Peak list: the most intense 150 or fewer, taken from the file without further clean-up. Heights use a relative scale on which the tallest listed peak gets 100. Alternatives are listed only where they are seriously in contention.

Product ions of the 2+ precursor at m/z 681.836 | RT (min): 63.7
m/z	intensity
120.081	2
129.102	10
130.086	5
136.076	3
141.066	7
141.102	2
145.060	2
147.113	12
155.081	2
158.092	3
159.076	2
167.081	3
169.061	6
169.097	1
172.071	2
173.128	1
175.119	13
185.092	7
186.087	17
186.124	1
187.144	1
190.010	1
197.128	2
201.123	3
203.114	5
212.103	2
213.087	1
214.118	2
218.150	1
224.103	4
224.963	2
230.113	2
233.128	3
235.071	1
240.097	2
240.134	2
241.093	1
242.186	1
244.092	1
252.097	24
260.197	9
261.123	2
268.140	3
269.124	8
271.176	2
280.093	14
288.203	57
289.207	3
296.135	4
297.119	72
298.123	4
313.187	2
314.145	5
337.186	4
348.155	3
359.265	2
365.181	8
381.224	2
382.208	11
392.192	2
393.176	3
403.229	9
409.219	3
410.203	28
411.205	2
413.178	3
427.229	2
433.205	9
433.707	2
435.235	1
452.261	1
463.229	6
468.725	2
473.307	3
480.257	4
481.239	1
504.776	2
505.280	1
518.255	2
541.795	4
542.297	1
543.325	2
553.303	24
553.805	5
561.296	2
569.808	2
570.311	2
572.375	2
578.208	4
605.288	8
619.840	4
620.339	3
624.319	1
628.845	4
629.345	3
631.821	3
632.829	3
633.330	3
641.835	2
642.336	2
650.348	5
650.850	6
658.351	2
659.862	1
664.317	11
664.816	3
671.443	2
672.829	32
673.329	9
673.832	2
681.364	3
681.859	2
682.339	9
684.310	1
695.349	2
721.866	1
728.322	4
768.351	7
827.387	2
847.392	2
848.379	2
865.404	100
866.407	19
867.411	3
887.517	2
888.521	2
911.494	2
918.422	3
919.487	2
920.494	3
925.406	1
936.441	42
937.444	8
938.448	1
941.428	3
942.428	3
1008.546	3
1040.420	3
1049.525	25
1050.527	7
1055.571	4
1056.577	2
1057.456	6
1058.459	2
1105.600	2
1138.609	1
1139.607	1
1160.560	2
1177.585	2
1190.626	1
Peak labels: 175.119 (y(1) +R), 288.203 (y(2) +L), 403.229 (y(3) +D), 518.255 (y(4) +D), 605.288 (y(5) +S), 768.351 (y(6) +Y), 865.404 (y(7) +P), 433.205 (y(7)^2), 936.441 (y(8) +A), 468.725 (y(8)^2), 1049.525 (y(9) +L), 1177.585 (y(10) +Q), 186.087 (b(1) +(+57.02)-Q), 314.145 (b(2) +Q), 427.229 (b(3) +L), 271.176 (y(2)-17), 847.392 (y(7)-18), 848.379 (y(7)-17), 918.422 (y(8)-18), 1160.560 (y(10)-17), 296.135 (b(2)-18), 297.119 (b(2)-17), 409.219 (b(3)-18), 410.203 (b(3)-17), 480.257 (b(4)-18), 481.239 (b(4)-17), 1057.456 (b(9)-18), 158.092 (a(1)), 672.829 (p-18^2), 141.102 (int. AP-28), 169.097 (int. AP), 233.128 (int. PY-28), 261.123 (int. PY), 313.187 (int. QLA), 348.155 (int. PYS), 578.208 (int. PYSDD), 136.076 (immonium Y), 289.207 (y(2) 13C), 298.123 (b(2)-17 13C), 411.205 (b(3)-17 13C), 433.707 (y(7)^2 13C), 673.329 (p-18^2 13C), 673.832 (p-18^2 13C2), 866.407 (y(7) 13C), 867.411 (y(7) 13C2), 937.444 (y(8) 13C), 938.448 (y(8) 13C2), 1050.527 (y(9) 13C), 1058.459 (b(9)-18 13C)
Possible identities: {"(+57.02)-QQLAPYSDDLR": "tentative"}

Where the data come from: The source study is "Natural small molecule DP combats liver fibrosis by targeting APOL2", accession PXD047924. Organism of origin: Homo sapiens. Conditions of this sample: strain: LX-2; material: hepatic stellate cells (live-cell labeling); comparison: 20 µM DP-PT probe versus 20 µM DP-PT probe plus 100 µM DP. The protease here was trypsin. Acquisition details: instrument Q Exactive, fragmentation HCD.